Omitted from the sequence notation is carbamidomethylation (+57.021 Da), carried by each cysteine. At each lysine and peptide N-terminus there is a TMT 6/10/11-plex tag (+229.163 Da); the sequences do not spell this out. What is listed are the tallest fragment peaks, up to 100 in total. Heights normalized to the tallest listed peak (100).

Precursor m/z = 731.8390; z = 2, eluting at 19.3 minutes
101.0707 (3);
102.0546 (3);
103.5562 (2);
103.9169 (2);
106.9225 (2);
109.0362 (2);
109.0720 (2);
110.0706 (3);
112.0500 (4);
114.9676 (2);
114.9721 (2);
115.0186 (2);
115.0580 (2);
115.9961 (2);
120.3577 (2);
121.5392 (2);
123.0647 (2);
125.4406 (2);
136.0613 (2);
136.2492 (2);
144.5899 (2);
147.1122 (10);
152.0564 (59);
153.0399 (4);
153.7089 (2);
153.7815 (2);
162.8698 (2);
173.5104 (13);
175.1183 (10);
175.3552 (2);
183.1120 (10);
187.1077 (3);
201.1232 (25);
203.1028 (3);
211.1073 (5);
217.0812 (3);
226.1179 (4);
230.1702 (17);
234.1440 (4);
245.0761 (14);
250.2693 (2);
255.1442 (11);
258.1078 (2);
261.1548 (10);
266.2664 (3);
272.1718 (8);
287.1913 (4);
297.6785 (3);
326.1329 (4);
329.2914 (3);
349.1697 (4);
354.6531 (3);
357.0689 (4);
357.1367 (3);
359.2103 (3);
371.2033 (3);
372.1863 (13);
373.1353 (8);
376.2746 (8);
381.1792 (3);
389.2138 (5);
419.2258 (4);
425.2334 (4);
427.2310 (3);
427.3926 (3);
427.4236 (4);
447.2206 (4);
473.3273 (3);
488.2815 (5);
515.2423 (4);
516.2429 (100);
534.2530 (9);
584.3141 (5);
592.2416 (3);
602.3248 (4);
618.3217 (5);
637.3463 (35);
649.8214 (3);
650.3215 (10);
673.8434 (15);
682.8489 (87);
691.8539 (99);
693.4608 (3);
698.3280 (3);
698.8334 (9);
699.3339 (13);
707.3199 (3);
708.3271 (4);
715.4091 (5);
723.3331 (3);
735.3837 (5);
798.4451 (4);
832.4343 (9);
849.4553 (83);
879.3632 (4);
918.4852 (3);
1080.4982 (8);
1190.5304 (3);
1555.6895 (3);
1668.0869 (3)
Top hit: GCS[Phospho]PPAPAGSPR (confidence 0.99)
Modifications: phosphorylation on S3
Elemental formula: C55[13C]4H97N17[15N]O21PS
Precursor mass error: -0.3 ppm
Intensity explained: 44%
Backbone bonds with an ion: 6 of 11
Peak labels: 175.12 (y1), 226.12 (internal PAG), 230.17 (whole tag), 255.14 (y2-NH3), 272.17 (y2), 287.19 (b1), 419.23 (a2), 425.23 (y9++), 447.22 (b2), 516.24 (b3-H3PO4), 584.31 (y6), 637.35 (y7-H2O), 682.85 (precursor-H3PO4++), 723.33 (precursor-NH3++), 735.38 (y8-NH3), 832.43 (y9-NH3), 849.46 (y9), 879.36 (b6), 918.49 (y10-H3PO4)

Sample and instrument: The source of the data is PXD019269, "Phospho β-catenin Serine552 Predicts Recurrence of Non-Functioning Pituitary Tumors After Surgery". Organism: Homo sapiens. Experimental condition: material: pituitary tumour tissue; clinical group: non-functioning pituitary tumour; extract: TiO2 phosphopeptide enrichment; tmt channels: non-invasive/non-recurrent (126), invasive (127, 129), recurrent (130); fraction: bRPLC fraction 4. The protease used was trypsin. MS instrument: LTQ Orbitrap | fragmentation: HCD.